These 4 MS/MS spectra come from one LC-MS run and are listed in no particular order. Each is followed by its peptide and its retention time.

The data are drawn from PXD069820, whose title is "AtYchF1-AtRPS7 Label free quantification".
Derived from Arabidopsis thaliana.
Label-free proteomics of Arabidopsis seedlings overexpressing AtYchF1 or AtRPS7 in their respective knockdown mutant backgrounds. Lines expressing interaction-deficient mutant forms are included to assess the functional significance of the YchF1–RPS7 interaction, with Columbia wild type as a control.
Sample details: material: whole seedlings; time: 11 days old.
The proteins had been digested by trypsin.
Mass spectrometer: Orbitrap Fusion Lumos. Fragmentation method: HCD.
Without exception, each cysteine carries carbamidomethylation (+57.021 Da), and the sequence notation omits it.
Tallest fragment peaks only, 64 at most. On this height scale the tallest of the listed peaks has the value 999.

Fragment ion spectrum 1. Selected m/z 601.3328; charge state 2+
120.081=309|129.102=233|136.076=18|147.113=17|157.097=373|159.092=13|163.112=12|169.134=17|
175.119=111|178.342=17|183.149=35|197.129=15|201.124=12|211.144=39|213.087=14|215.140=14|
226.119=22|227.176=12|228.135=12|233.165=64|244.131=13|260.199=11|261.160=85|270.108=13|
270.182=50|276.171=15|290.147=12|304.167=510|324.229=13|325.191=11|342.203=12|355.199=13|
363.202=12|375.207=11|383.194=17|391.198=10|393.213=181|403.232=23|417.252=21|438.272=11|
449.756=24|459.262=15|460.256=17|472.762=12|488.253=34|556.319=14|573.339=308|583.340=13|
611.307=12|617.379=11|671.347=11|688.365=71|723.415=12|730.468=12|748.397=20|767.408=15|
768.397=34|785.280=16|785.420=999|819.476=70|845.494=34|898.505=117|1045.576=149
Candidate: [Carbamyl]-IFLPDGLLDR - 0.90
Annotated peaks:
120.081=309 "immonium F"|129.102=233 "a(1)"|136.076=18 "unknown"|147.113=17 "unknown"|157.097=373 "b(1)"|159.092=13 "unknown"|163.112=12 "unknown"|169.134=17 "unknown"|
175.119=111 "y(1)"|178.342=17 "unknown"|183.149=35 "int. LP-CO"|197.129=15 "unknown"|201.124=12 "unknown"|211.144=39 "int. LP"|213.087=14 "int. PD"|215.140=14 "unknown"|
226.119=22 "unknown"|227.176=12 "int. LL"|228.135=12 "unknown"|233.165=64 "int. FL-CO"|244.131=13 "unknown"|260.199=11 "unknown"|261.160=85 "int. FL"|270.108=13 "int. PDG"|
270.182=50 "unknown"|276.171=15 "a(2)"|290.147=12 "y(2)"|304.167=510 "b(2)"|324.229=13 "unknown"|325.191=11 "unknown"|342.203=12 "int. LLD"|355.199=13 "unknown"|
363.202=12 "unknown"|375.207=11 "unknown"|383.194=17 "int. LPDG"|391.198=10 "unknown"|393.213=181 "y(7)++"|403.232=23 "y(3)"|417.252=21 "b(3)"|438.272=11 "unknown"|
449.756=24 "y(8)++"|459.262=15 "unknown"|460.256=17 "unknown"|472.762=12 "unknown"|488.253=34 "unknown"|556.319=14 "unknown"|573.339=308 "y(5)"|583.340=13 "unknown"|
611.307=12 "int. PDGLLD"|617.379=11 "unknown"|671.347=11 "unknown"|688.365=71 "y(6)"|723.415=12 "unknown"|730.468=12 "unknown"|748.397=20 "unknown"|767.408=15 "y(7)-H2O"|
768.397=34 "y(7)-NH3"|785.280=16 "unknown"|785.420=999 "y(7)"|819.476=70 "unknown"|845.494=34 "unknown"|898.505=117 "y(8)"|1045.576=149 "y(9)"
Recorded at 63.8 min

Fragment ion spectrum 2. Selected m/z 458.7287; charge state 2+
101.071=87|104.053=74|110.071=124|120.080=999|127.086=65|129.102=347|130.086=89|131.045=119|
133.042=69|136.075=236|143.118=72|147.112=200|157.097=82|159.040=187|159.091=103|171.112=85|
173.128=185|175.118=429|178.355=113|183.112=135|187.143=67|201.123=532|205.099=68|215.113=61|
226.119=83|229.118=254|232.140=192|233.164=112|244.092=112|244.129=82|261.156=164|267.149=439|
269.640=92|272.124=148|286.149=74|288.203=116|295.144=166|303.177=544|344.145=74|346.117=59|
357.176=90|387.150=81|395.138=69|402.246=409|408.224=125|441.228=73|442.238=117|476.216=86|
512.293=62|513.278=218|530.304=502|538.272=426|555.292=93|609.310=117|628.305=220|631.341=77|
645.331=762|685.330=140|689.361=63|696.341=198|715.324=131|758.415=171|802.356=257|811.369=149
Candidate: [Carbamyl]-DLDQVAGR - 0.90
Annotated peaks:
101.071=87 "immonium Q"|104.053=74 "unknown"|110.071=124 "unknown"|120.080=999 "unknown"|127.086=65 "unknown"|129.102=347 "unknown"|130.086=89 "unknown"|131.045=119 "a(1)"|
133.042=69 "unknown"|136.075=236 "unknown"|143.118=72 "unknown"|147.112=200 "unknown"|157.097=82 "unknown"|159.040=187 "b(1)"|159.091=103 "unknown"|171.112=85 "unknown"|
173.128=185 "unknown"|175.118=429 "y(1)"|178.355=113 "unknown"|183.112=135 "unknown"|187.143=67 "unknown"|201.123=532 "unknown"|205.099=68 "unknown"|215.113=61 "y(2)-NH3"|
226.119=83 "unknown"|229.118=254 "unknown"|232.140=192 "y(2)"|233.164=112 "unknown"|244.092=112 "unknown"|244.129=82 "a(2)"|261.156=164 "unknown"|267.149=439 "unknown"|
269.640=92 "unknown"|272.124=148 "b(2)"|286.149=74 "y(3)-NH3"|288.203=116 "unknown"|295.144=166 "unknown"|303.177=544 "y(3)"|344.145=74 "unknown"|346.117=59 "unknown"|
357.176=90 "int. LDQ"|387.150=81 "b(3)"|395.138=69 "unknown"|402.246=409 "y(4)"|408.224=125 "unknown"|441.228=73 "unknown"|442.238=117 "unknown"|476.216=86 "unknown"|
512.293=62 "unknown"|513.278=218 "y(5)-NH3"|530.304=502 "y(5)"|538.272=426 "unknown"|555.292=93 "unknown"|609.310=117 "unknown"|628.305=220 "y(6)-NH3"|631.341=77 "unknown"|
645.331=762 "y(6)"|685.330=140 "unknown"|689.361=63 "unknown"|696.341=198 "unknown"|715.324=131 "unknown"|758.415=171 "y(7)"|802.356=257 "unknown"|811.369=149 "unknown"
Recorded at 26.8 min

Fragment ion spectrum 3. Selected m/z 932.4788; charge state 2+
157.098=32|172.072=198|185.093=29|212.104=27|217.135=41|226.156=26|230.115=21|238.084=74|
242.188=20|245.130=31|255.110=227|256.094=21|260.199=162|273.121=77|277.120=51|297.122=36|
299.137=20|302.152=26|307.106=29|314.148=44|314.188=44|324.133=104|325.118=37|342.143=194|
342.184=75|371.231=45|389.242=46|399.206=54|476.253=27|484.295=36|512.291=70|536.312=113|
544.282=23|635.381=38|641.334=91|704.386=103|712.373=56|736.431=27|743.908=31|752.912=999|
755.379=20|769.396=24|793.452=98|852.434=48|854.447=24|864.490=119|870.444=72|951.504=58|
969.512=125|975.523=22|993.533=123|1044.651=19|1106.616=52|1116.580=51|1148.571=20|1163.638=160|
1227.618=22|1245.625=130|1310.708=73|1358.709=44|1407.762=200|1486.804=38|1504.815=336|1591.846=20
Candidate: [Carbamyl]-QTSPPFGLEAGTVFELK - 0.90
Annotated peaks:
157.098=32 "int. SP-CO"|172.072=198 "b(1)"|185.093=29 "int. SP"|212.104=27 "int. AGT-H2O"|217.135=41 "int. PF-CO"|226.156=26 "unknown"|230.115=21 "int. AGT"|238.084=74 "unknown"|
242.188=20 "y(2)-H2O"|245.130=31 "int. PF"|255.110=227 "b(2)-H2O"|256.094=21 "b(2)-NH3"|260.199=162 "y(2)"|273.121=77 "b(2)"|277.120=51 "int. FE"|297.122=36 "unknown"|
299.137=20 "unknown"|302.152=26 "int. PFG"|307.106=29 "unknown"|314.148=44 "unknown"|314.188=44 "unknown"|324.133=104 "unknown"|325.118=37 "unknown"|342.143=194 "b(3)-H2O"|
342.184=75 "int. PPF"|371.231=45 "y(3)-H2O"|389.242=46 "y(3)"|399.206=54 "int. PPFG"|476.253=27 "unknown"|484.295=36 "unknown"|512.291=70 "int. PPFGL"|536.312=113 "y(4)"|
544.282=23 "int. PFGLE"|635.381=38 "y(5)"|641.334=91 "int. PPFGLE"|704.386=103 "y(13)++"|712.373=56 "unknown"|736.431=27 "y(6)"|743.908=31 "y(14)-H2O++"|752.912=999 "y(14)++"|
755.379=20 "unknown"|769.396=24 "unknown"|793.452=98 "y(7)"|852.434=48 "unknown"|854.447=24 "unknown"|864.490=119 "y(8)"|870.444=72 "unknown"|951.504=58 "unknown"|
969.512=125 "unknown"|975.523=22 "y(9)-H2O"|993.533=123 "y(9)"|1044.651=19 "unknown"|1106.616=52 "y(10)"|1116.580=51 "unknown"|1148.571=20 "unknown"|1163.638=160 "y(11)"|
1227.618=22 "unknown"|1245.625=130 "unknown"|1310.708=73 "y(12)"|1358.709=44 "unknown"|1407.762=200 "y(13)"|1486.804=38 "y(14)-H2O"|1504.815=336 "y(14)"|1591.846=20 "y(15)"
Recorded at 61.7 min

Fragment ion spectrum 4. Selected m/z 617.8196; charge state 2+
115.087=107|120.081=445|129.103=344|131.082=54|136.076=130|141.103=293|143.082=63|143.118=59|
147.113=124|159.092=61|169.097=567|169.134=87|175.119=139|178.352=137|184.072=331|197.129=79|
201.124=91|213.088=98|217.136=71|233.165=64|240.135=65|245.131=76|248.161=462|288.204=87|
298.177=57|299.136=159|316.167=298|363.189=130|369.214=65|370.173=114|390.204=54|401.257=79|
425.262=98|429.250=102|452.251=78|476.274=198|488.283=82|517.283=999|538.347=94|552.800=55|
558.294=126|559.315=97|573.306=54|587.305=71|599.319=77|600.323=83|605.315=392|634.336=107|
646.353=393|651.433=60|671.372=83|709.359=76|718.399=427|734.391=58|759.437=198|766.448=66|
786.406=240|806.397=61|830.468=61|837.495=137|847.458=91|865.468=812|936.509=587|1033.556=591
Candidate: [Carbamyl]-SAPAFIELDTK - 0.90
Annotated peaks:
115.087=107 "unknown"|120.081=445 "immonium F"|129.103=344 "y(1)-H2O"|131.082=54 "unknown"|136.076=130 "unknown"|141.103=293 "int. AP-CO"|143.082=63 "unknown"|143.118=59 "unknown"|
147.113=124 "y(1)"|159.092=61 "unknown"|169.097=567 "int. AP"|169.134=87 "unknown"|175.119=139 "unknown"|178.352=137 "unknown"|184.072=331 "b(2)-H2O"|197.129=79 "unknown"|
201.124=91 "unknown"|213.088=98 "unknown"|217.136=71 "unknown"|233.165=64 "unknown"|240.135=65 "int. APA"|245.131=76 "unknown"|248.161=462 "y(2)"|288.204=87 "unknown"|
298.177=57 "unknown"|299.136=159 "b(3)"|316.167=298 "int. PAF"|363.189=130 "y(3)"|369.214=65 "unknown"|370.173=114 "b(4)"|390.204=54 "int. FIE"|401.257=79 "unknown"|
425.262=98 "unknown"|429.250=102 "int. PAFI"|452.251=78 "unknown"|476.274=198 "y(4)"|488.283=82 "unknown"|517.283=999 "y(9)++"|538.347=94 "unknown"|552.800=55 "y(10)++"|
558.294=126 "int. PAFIE"|559.315=97 "unknown"|573.306=54 "unknown"|587.305=71 "y(5)-H2O"|599.319=77 "unknown"|600.323=83 "unknown"|605.315=392 "y(5)"|634.336=107 "unknown"|
646.353=393 "unknown"|651.433=60 "unknown"|671.372=83 "unknown"|709.359=76 "unknown"|718.399=427 "y(6)"|734.391=58 "unknown"|759.437=198 "unknown"|766.448=66 "unknown"|
786.406=240 "unknown"|806.397=61 "unknown"|830.468=61 "unknown"|837.495=137 "unknown"|847.458=91 "y(7)-H2O"|865.468=812 "y(7)"|936.509=587 "y(8)"|1033.556=591 "y(9)"
Recorded at 55.3 min